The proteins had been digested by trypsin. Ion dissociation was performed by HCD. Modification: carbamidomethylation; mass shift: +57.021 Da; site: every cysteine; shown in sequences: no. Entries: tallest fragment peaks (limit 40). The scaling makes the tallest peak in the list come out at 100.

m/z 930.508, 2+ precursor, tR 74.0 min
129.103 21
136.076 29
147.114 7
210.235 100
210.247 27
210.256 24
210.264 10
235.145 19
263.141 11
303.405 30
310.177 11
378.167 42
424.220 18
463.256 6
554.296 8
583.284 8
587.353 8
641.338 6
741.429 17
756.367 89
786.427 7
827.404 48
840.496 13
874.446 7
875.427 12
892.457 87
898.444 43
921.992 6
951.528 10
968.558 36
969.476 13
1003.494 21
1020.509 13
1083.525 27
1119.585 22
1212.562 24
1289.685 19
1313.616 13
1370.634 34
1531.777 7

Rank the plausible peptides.
KTVNQGIVQPGSNLNYK (prob. 0.99)

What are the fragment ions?
129.103: y1-H2O, 136.076: Y immonium, 147.114: y1, 310.177: y2, 424.220: y3, 554.296: b5-NH3, 583.284: PGSNLN internal, 741.429: b7, 840.496: b8, 874.446: y8-H2O, 875.427: y8-NH3, 892.457: y8, 921.992: parent-NH3²⁺, 951.528: b9-NH3, 968.558: b9, 1003.494: y9-NH3, 1020.509: y9, 1119.585: y10, 1289.685: y12, 1531.777: y14